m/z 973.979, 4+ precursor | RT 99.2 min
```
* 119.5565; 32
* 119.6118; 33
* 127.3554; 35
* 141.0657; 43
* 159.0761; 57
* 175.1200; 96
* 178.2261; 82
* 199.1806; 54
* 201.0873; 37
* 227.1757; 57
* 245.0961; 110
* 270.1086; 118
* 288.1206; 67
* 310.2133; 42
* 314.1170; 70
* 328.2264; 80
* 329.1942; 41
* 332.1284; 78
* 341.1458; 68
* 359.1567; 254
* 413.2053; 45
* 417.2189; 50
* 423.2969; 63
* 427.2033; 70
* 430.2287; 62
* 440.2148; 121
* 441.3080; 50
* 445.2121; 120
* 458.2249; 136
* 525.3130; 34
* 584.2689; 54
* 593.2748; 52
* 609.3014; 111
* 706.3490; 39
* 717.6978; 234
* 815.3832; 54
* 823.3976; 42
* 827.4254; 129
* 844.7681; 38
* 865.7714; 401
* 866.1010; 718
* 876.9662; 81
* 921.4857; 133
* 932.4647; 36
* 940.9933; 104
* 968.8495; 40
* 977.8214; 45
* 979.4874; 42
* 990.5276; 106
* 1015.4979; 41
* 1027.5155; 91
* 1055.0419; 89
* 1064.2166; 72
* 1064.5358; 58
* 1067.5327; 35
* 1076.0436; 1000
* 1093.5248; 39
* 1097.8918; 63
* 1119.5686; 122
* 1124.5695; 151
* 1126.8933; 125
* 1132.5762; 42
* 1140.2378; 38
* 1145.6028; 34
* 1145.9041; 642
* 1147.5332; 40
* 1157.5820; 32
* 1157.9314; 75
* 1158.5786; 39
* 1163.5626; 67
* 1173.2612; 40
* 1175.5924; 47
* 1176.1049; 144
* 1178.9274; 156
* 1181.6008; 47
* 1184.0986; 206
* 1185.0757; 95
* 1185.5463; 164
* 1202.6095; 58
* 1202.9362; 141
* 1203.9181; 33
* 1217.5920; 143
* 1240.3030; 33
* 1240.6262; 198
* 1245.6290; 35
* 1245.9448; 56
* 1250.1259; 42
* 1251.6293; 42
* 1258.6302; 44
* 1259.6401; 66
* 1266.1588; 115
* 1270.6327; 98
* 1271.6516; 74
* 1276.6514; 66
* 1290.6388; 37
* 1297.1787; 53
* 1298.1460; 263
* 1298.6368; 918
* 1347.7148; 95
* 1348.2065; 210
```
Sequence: GTEAVGSTFLEAIPM[+15.9949]SLPPDVEFNRPFLC[+57.0215]ILYDR with a sodium ion in place of a proton (+21.982 Da); the site is not settled
Match confidence: about even, 40%
Precursor neutral mass: 3891.887 Da
Explained peaks: 141.0657 is b2-H2O, 159.0761 is b2, 175.1200 is y1, 199.1806 is internal-IL-CO, 201.0873 is internal-EA, 227.1757 is internal-IL, 245.0961 is internal-PM[+15.9949], 270.1086 is b3-H2O, 288.1206 is b3, 314.1170 is internal-PM[+15.9949]S-H2O, 332.1284 is internal-PM[+15.9949]S, 341.1458 is b4-H2O, 359.1567 is b4, 430.2287 is a5, 440.2148 is b5-H2O, 445.2121 is internal-IPM[+15.9949]S, 458.2249 is b5, 584.2689 is b7-H2O, 717.6978 is y17 3+, 865.7714 is y21 3+, 866.1010 is y21 3+ iso1, 921.4857 is y14 2+, 1027.5155 is y16 2+, 1064.2166 is y26 3+, 1067.5327 is y17-NH3 2+, 1076.0436 is y17 2+, 1097.8918 is y27 3+, 1126.8933 is y28 3+, 1132.5762 is y18 2+, 1145.9041 is y29 3+, 1176.1049 is y19 2+, 1178.9274 is y30 3+, 1185.5463 is b12, 1202.6095 is y31 3+, 1202.9362 is y31 3+ iso1, 1240.6262 is y20-H2O 2+, 1245.6290 is y32 3+, 1270.6327 is a13, 1298.1460 is y21 2+, 1298.6368 is b13

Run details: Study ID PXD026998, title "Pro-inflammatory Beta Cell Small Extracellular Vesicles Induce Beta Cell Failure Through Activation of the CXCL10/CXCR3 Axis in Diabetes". Organism: Mus musculus. Conditions of this sample: strain: MIN6; material: small extracellular vesicles from beta cells. The proteins were cleaved with trypsin. Fragmentation was carried out by HCD, with Orbitrap Fusion Lumos as the instrument.